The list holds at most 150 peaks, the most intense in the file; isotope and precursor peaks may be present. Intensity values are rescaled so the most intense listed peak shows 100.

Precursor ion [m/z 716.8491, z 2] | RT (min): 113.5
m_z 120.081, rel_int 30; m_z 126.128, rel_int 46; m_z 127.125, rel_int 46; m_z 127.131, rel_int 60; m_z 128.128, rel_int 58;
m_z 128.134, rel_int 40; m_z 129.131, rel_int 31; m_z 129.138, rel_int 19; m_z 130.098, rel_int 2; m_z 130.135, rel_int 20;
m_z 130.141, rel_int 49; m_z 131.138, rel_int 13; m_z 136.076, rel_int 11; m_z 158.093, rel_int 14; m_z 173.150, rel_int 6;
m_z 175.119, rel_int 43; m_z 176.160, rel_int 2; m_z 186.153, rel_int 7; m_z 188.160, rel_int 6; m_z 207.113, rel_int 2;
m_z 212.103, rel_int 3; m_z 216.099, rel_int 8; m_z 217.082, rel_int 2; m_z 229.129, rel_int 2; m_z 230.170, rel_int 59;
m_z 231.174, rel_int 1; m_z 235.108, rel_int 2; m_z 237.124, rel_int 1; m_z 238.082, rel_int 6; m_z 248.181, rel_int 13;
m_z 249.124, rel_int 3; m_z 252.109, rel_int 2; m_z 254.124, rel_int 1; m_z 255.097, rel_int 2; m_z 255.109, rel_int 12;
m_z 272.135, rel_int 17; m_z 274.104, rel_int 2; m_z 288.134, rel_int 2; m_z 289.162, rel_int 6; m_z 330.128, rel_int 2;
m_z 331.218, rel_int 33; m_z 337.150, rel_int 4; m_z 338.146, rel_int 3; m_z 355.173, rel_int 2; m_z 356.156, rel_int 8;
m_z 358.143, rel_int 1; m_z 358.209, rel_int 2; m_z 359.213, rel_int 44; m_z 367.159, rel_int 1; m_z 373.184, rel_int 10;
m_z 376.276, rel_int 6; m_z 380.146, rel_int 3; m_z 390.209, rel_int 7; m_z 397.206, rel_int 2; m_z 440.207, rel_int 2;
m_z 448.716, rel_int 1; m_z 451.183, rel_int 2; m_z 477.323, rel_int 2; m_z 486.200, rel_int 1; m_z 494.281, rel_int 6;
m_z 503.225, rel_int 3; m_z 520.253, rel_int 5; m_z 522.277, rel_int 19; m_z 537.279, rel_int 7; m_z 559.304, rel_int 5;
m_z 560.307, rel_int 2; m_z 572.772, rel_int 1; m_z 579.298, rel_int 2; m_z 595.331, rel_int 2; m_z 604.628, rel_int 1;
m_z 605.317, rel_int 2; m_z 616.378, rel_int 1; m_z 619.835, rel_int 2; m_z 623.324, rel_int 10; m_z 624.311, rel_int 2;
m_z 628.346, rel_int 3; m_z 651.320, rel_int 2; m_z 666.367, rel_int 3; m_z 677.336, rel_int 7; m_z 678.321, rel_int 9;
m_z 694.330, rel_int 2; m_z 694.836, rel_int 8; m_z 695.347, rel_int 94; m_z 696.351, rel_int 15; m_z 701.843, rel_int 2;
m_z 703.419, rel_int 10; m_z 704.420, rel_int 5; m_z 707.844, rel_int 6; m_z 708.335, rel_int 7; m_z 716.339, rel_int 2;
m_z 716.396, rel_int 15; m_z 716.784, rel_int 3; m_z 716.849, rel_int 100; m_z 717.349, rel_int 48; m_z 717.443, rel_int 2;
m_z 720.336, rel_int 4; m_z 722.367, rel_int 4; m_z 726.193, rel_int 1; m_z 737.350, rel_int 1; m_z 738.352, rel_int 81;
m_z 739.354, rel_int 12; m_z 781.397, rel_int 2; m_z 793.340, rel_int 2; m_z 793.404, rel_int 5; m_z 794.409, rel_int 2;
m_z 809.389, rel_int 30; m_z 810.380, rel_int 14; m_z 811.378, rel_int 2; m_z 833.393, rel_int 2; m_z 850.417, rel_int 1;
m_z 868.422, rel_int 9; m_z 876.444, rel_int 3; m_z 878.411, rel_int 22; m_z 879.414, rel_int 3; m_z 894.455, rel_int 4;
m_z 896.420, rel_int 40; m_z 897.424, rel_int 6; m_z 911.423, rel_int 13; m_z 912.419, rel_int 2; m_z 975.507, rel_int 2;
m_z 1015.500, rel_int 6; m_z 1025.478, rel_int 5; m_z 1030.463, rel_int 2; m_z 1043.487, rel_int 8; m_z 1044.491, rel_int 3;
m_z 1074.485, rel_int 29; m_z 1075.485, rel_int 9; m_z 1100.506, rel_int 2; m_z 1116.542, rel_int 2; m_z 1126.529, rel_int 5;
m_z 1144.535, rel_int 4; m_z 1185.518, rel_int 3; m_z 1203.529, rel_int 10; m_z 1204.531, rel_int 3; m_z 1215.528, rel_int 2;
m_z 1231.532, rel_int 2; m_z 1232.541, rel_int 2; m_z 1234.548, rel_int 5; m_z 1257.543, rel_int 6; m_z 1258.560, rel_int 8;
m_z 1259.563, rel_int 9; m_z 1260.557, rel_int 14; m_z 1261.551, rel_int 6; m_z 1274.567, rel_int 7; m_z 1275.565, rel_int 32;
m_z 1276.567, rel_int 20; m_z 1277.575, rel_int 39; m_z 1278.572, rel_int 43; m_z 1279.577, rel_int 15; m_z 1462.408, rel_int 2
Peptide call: [+229.1629]-EYTDASFTNR 0.99
Elemental formula: C59[13C]4H94N15[15N]O22
Theoretical neutral mass: 1431.6833 Da
Explained intensity: 76%
Backbone bonds with an ion: 9 of 9
Source protein: Ceruloplasmin (CP, P00450)
Species: Homo sapiens
Precursor neutral mass: 1431.684 Da
Residues whose order the peaks leave open: none
Interpreted peaks:
716.85 prec++
695.35 y6
738.35 b4
127.13 tag reporter
230.17 whole tag
128.13 tag reporter
130.14 tag reporter
717.35 prec++ M+1
126.13 tag reporter
127.13 tag reporter
359.21 b1
175.12 y1
896.42 b6
128.13 tag reporter
331.22 a1
129.13 tag reporter
809.39 b5
120.08 Imm-F
1074.49 y9
878.41 b6-H2O
130.14 tag reporter
129.14 tag reporter
522.28 b2
272.14 y2-NH3
696.35 y6 M+1
158.09 y1-NH3
810.38 y7
131.14 tag reporter
911.42 y8
739.35 b4 M+1
136.08 Imm-Y
373.18 y3-NH3
623.32 b3
868.42 a6
678.32 y6-NH3
1075.49 y9 M+1
216.10 TN internal
1043.49 b7
708.34 prec-NH3++
390.21 y3
677.34 y6-H2O
537.28 y4
1015.50 a7
494.28 a2
289.16 y2
897.42 b6 M+1
707.84 prec-H2O++
1025.48 b7-H2O
1126.53 b8-H2O
520.25 y4-NH3
1144.54 b8
720.34 b4-H2O
380.15 YTD internal
1044.49 b7 M+1
249.12 FT internal
879.41 b6-H2O M+1
217.08 TD internal
781.40 a5
624.31 y5
207.11 SF-CO internal
235.11 SF internal
274.10 DAS internal
811.38 y7 M+1
595.33 a3
912.42 y8 M+1
1116.54 a8
451.18 YTDA internal
605.32 b3-H2O
231.17 whole tag M+1

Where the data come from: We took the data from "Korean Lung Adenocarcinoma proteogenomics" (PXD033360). Species: Homo sapiens. Recorded for this sample: material: lung tissue; clinical group: never-smoker lung adenocarcinoma without EGFR or ALK alteration; extract: tryptic peptides, high-pH reversed-phase fraction, global proteome; fraction: 17. Proteins were digested with trypsin. Fragmentation: HCD; instrument: Q Exactive.